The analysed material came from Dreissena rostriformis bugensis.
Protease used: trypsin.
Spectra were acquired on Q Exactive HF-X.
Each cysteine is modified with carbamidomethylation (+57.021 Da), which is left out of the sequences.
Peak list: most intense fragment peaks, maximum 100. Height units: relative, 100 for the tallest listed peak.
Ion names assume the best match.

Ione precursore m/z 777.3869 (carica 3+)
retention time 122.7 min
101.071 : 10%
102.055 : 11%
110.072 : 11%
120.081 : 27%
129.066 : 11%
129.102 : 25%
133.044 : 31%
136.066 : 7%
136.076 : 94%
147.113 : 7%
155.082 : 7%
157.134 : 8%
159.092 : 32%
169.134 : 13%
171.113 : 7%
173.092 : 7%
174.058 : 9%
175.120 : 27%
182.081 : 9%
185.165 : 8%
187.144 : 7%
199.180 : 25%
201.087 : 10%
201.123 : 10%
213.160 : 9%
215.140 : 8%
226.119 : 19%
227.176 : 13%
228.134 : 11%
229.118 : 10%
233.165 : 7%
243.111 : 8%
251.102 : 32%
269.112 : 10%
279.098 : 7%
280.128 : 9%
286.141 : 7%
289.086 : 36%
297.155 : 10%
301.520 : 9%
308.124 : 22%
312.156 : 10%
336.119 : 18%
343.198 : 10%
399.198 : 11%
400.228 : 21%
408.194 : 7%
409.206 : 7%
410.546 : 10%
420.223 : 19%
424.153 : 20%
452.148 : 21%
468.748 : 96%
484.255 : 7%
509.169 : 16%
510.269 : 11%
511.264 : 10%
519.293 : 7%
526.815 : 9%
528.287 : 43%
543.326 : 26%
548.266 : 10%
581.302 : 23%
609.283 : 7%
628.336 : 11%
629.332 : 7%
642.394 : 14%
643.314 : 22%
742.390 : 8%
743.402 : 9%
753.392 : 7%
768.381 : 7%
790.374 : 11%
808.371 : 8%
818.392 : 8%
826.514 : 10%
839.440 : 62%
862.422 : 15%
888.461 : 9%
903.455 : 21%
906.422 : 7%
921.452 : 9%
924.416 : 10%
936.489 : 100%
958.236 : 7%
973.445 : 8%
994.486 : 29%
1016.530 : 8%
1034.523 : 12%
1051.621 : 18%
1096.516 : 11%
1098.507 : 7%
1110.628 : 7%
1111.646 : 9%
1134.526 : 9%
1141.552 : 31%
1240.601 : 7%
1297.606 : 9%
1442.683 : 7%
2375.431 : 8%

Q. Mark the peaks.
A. 175.120: y1, 400.228: y3, 528.287: y4, 643.314: y5, 742.390: y6, 839.440: y7, 420.223: y7^2, 936.489: y8, 468.748: y8^2, 1096.516: y9, 227.176: b2, 921.452: b8, 1034.523: b9, 511.264: y4-NH3, 903.455: b8-H2O, 1016.530: b9-H2O, 199.180: a2, 312.156: PVD internal, 409.206: PPVD internal, 101.071: Imm-Q, 102.055: Imm-E, 133.044: Imm-C(cam), 136.076: Imm-Y

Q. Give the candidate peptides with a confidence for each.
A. LLDTLDSYIAECPPVDQPQR
Estimated confidence: 90%

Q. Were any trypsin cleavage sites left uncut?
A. Count: 0.

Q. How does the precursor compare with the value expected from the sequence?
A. Theoretical m/z 777.3826; mass error +5.5 ppm.